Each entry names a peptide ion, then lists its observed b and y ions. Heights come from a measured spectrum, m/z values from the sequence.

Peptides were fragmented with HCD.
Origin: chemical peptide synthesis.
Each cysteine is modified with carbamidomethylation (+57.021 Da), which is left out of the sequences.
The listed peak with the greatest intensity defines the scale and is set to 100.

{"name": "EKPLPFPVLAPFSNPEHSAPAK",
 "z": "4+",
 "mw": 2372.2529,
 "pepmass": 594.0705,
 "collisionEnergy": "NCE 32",
 "masses": [147.113, 258.145, 315.203, 355.198, 386.240, 405.231, 418.717, 427.879, 473.272, 592.788, 610.331, 641.315, 676.833, 712.403, 733.375, 831.436, 836.426, 908.524, 950.469, 1037.501, 1184.569, 1281.622],
 "heights": [9, 7, 18, 5, 6, 13, 5, 19, 10, 13, 7, 100, 29, 23, 7, 6, 23, 17, 5, 14, 9, 14],
 "label": ["y(1)", "b(2)", "y(3)", "b(3)", "y(4)", "b(7)^2", "y(8)^2", "y(12)^3", "y(5)", "y(11)^2", "y(6)", "y(12)^2", "y(13)^2", "b(6)", "y(14)^2", "y(16)^2", "y(8)", "b(8)", "y(9)", "y(10)", "y(11)", "y(12)"]}

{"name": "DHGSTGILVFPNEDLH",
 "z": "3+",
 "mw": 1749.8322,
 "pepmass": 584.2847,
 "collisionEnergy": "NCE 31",
 "masses": [156.077, 253.093, 269.161, 278.112, 310.115, 314.140, 334.654, 362.667, 384.188, 391.196, 397.147, 436.201, 440.730, 498.194, 513.230, 555.216, 627.273, 668.300, 724.326, 781.384, 798.389, 871.394, 880.452, 970.463, 1027.521, 1083.547],
 "heights": [22, 6, 18, 1, 3, 1, 4, 63, 9, 18, 4, 27, 4, 3, 7, 26, 17, 88, 100, 85, 1, 32, 37, 7, 3, 1],
 "label": ["y(1)", "b(2)", "y(2)", "b(6)^2", "b(3)", "y(5)^2", "b(7)^2", "y(6)^2", "y(3)", "b(8)^2", "b(4)", "y(7)^2", "b(9)^2", "b(5)", "y(4)", "b(6)", "y(5)", "b(7)", "y(6)", "b(8)", "b(15)^2", "y(7)", "b(9)", "y(8)", "b(10)", "y(9)"]}

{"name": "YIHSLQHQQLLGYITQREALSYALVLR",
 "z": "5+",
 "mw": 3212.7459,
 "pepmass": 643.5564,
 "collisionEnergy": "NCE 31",
 "masses": [175.119, 250.681, 277.155, 288.203, 387.271, 414.214, 440.227, 500.355, 504.257, 568.286, 571.393, 599.321, 624.828, 681.370, 709.881, 734.456, 737.055, 760.433, 760.734, 791.412, 798.429, 827.440, 847.954, 879.447, 1140.598, 1240.656],
 "heights": [31, 9, 3, 37, 84, 14, 3, 100, 9, 35, 78, 9, 46, 32, 47, 15, 13, 20, 38, 28, 19, 17, 9, 9, 13, 9],
 "label": ["y(1)", "y(4)^2", "b(2)", "y(2)", "y(3)", "b(3)", "b(7)^2", "y(4)", "b(8)^2", "b(9)^2", "y(5)", "b(15)^3", "b(10)^2", "b(11)^2", "b(12)^2", "y(6)", "b(18)^3", "y(13)^2", "b(19)^3", "b(13)^2", "b(20)^3", "b(21)^3", "b(14)^2", "b(7)", "b(19)^2", "b(21)^2"]}

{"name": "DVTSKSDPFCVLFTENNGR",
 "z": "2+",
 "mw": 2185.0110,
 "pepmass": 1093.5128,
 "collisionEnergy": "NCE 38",
 "masses": [175.119, 215.103, 232.140, 316.150, 346.183, 403.182, 460.226, 589.269, 618.309, 690.317, 733.336, 837.385, 892.425, 950.469, 977.457, 1049.537, 1209.568, 1356.636, 1453.689, 1568.716, 1655.748],
 "heights": [18, 42, 13, 19, 11, 4, 32, 11, 19, 27, 22, 41, 3, 37, 4, 26, 23, 10, 100, 8, 8],
 "label": ["y(1)", "b(2)", "y(2)", "b(3)", "y(3)", "b(4)", "y(4)", "y(5)", "b(6)", "y(6)", "b(7)", "y(7)", "y(15)^2", "y(8)", "b(9)", "y(9)", "y(10)", "y(11)", "y(12)", "y(13)", "y(14)"]}

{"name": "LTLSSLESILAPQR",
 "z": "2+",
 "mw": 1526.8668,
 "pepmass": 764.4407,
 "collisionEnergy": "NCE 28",
 "masses": [175.119, 215.139, 303.178, 328.223, 400.230, 415.255, 471.267, 502.287, 584.352, 615.371, 657.375, 697.436, 744.414, 784.468, 831.446, 913.510, 944.530, 1026.594, 1057.614, 1113.626, 1128.651, 1200.658, 1313.742, 1414.790],
 "heights": [8, 28, 2, 4, 100, 13, 93, 9, 62, 7, 5, 23, 7, 51, 6, 59, 6, 23, 4, 29, 3, 35, 12, 2],
 "label": ["y(1)", "b(2)", "y(2)", "b(3)", "y(3)", "b(4)", "y(4)", "b(5)", "y(5)", "b(6)", "y(12)^2", "y(6)", "b(7)", "y(7)", "b(8)", "y(8)", "b(9)", "y(9)", "b(10)", "y(10)", "b(11)", "y(11)", "y(12)", "y(13)"]}

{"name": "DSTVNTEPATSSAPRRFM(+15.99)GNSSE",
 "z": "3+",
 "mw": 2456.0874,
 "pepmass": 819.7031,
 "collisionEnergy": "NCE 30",
 "masses": [148.060, 203.066, 304.114, 403.182, 721.328, 771.852, 807.370, 855.897, 920.418, 970.942, 1027.964, 1068.492, 1077.498],
 "heights": [3, 5, 14, 5, 4, 3, 3, 95, 27, 38, 100, 4, 19],
 "label": ["y(1)", "b(2)", "b(3)", "b(4)", "y(13)^2", "y(14)^2", "y(15)^2", "y(16)^2", "y(17)^2", "y(18)^2", "y(19)^2", "b(20)^2", "y(20)^2"]}

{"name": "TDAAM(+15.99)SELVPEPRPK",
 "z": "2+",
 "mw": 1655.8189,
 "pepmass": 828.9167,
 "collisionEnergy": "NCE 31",
 "masses": [147.113, 217.082, 244.166, 288.119, 359.156, 497.319, 506.192, 649.842, 720.879, 722.266, 723.415, 822.483, 835.350, 934.419, 935.567, 1064.610, 1151.642, 1298.677, 1369.714],
 "heights": [5, 5, 7, 12, 7, 35, 4, 5, 6, 5, 100, 24, 9, 7, 18, 7, 19, 3, 3],
 "label": ["y(1)", "b(2)", "y(2)", "b(3)", "b(4)", "y(4)", "b(5)", "y(11)^2", "y(13)^2", "b(7)", "y(6)", "y(7)", "b(8)", "b(9)", "y(8)", "y(9)", "y(10)", "y(11)", "y(12)"]}

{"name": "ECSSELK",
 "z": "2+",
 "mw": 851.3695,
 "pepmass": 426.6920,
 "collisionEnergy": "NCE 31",
 "masses": [147.113, 260.197, 290.081, 362.171, 389.239, 476.271, 563.304, 723.334],
 "heights": [35, 39, 3, 10, 3, 31, 100, 10],
 "label": ["y(1)", "y(2)", "b(2)", "y(6)^2", "y(3)", "y(4)", "y(5)", "y(6)"]}

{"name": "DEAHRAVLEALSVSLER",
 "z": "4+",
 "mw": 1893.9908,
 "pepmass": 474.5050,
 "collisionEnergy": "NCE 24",
 "masses": [175.119, 209.126, 245.077, 252.642, 302.177, 304.162, 316.114, 340.659, 341.174, 345.693, 390.193, 402.235, 402.547, 417.246, 431.558, 446.735, 453.173, 493.591, 504.278, 511.257, 546.775, 603.317, 646.833, 680.311, 690.378, 696.367, 739.884, 779.379, 892.464, 1021.506, 1092.543],
 "heights": [4, 2, 1, 10, 6, 14, 1, 1, 1, 3, 2, 1, 1, 20, 6, 5, 1, 3, 98, 25, 100, 36, 38, 1, 19, 1, 2, 3, 1, 1, 3],
 "label": ["y(1)", "y(3)^2", "b(2)", "y(4)^2", "y(5)^2", "y(2)", "b(3)", "b(6)^2", "b(9)^3", "y(6)^2", "b(7)^2", "y(7)^2", "b(11)^3", "y(3)", "b(12)^3", "b(8)^2", "b(4)", "b(14)^3", "y(4)", "b(9)^2", "b(10)^2", "b(11)^2", "b(12)^2", "b(6)", "y(6)", "b(13)^2", "b(14)^2", "b(7)", "b(8)", "b(9)", "b(10)"]}

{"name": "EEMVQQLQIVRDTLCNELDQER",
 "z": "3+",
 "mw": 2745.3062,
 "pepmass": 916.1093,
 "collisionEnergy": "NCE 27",
 "masses": [175.119, 259.092, 390.133, 432.220, 489.201, 547.247, 617.260, 660.331, 745.319, 774.857, 789.374, 824.391, 858.403, 880.933, 903.417, 944.963, 1001.505, 1063.447, 1065.534, 1099.545, 1129.563, 1176.531, 1179.098, 1244.618, 1277.579, 1392.606, 1570.789],
 "heights": [7, 37, 23, 14, 6, 5, 3, 10, 4, 23, 4, 19, 5, 28, 10, 44, 59, 20, 62, 3, 100, 4, 42, 21, 3, 2, 2],
 "label": ["y(1)", "b(2)", "b(3)", "y(3)", "b(4)", "y(4)", "b(5)", "y(5)", "b(6)", "y(12)^2", "y(6)", "y(13)^2", "b(7)", "y(14)^2", "y(7)", "y(15)^2", "y(16)^2", "y(8)", "y(17)^2", "b(9)", "y(18)^2", "y(9)", "y(19)^2", "y(20)^2", "y(10)", "y(11)", "b(13)"]}

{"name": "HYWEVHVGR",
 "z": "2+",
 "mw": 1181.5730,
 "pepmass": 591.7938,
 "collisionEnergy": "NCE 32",
 "masses": [175.119, 232.140, 301.130, 331.209, 426.693, 441.733, 468.268, 487.209, 523.264, 567.336, 616.251, 696.379, 715.320, 852.379, 882.458, 951.447, 1008.469, 1045.521],
 "heights": [6, 5, 62, 4, 2, 2, 12, 5, 10, 16, 5, 23, 4, 2, 100, 1, 1, 44],
 "label": ["y(1)", "y(2)", "b(2)", "y(3)", "b(6)^2", "y(7)^2", "y(4)", "b(3)", "y(8)^2", "y(5)", "b(4)", "y(6)", "b(5)", "b(6)", "y(7)", "b(7)", "b(8)", "y(8)"]}

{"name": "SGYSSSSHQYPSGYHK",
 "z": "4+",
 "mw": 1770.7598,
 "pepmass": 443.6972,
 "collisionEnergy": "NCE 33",
 "masses": [145.061, 147.113, 230.119, 252.632, 284.172, 308.124, 344.674, 372.846, 395.156, 426.206, 430.867, 447.235, 459.878, 461.188, 488.888, 504.257, 542.720, 543.243, 558.765, 591.289, 602.281, 645.797, 688.341, 732.829, 851.405, 921.370, 979.463, 1116.522, 1181.486, 1203.554],
 "heights": [58, 26, 1, 3, 51, 16, 26, 1, 4, 2, 1, 8, 3, 3, 3, 31, 1, 5, 29, 50, 16, 34, 100, 62, 36, 5, 12, 3, 8, 1],
 "label": ["b(2)", "y(1)", "y(6)^3", "y(4)^2", "y(2)", "b(3)", "y(6)^2", "y(9)^3", "b(4)", "y(7)^2", "y(11)^3", "y(3)", "y(12)^3", "b(9)^2", "y(13)^3", "y(4)", "b(10)^2", "y(14)^3", "y(9)^2", "y(5)", "y(10)^2", "y(11)^2", "y(6)", "y(13)^2", "y(7)", "b(9)", "y(8)", "y(9)", "b(11)", "y(10)"]}